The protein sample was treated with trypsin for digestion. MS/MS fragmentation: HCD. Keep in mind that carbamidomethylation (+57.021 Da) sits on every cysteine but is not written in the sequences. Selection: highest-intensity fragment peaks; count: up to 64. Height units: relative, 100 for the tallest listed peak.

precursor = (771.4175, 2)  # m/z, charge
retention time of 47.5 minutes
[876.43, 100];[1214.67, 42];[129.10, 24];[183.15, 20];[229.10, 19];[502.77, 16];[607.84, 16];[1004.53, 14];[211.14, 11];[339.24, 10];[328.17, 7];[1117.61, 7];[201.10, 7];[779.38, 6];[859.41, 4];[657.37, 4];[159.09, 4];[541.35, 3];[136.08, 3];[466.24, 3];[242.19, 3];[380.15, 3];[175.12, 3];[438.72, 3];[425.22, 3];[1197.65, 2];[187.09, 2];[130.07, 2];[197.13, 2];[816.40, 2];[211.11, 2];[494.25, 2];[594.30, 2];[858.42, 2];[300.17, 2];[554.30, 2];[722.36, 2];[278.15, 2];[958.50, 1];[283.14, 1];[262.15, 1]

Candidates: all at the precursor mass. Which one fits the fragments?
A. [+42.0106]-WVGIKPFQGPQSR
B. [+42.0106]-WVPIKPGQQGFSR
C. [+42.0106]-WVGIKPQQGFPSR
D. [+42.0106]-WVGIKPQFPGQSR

Answer: B

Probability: 0.99
Annotated peaks:
876.43,y8
1214.67,y11
183.15,int PI-CO
229.10,b1
502.77,y9++
607.84,y11++
1004.53,y9
211.14,int PI
339.24,int PIK
328.17,b2
1117.61,y10
201.10,a1
779.38,y7
859.41,y8-NH3
657.37,y12++
159.09,imm. W
466.24,y4
242.19,int IK
175.12,y1
438.72,y8++
425.22,b3
1197.65,y11-NH3
197.13,int VP
494.25,y9-NH3++
594.30,y5
858.42,y8-H2O
300.17,a2
722.36,y6
283.14,int PGQ
262.15,y2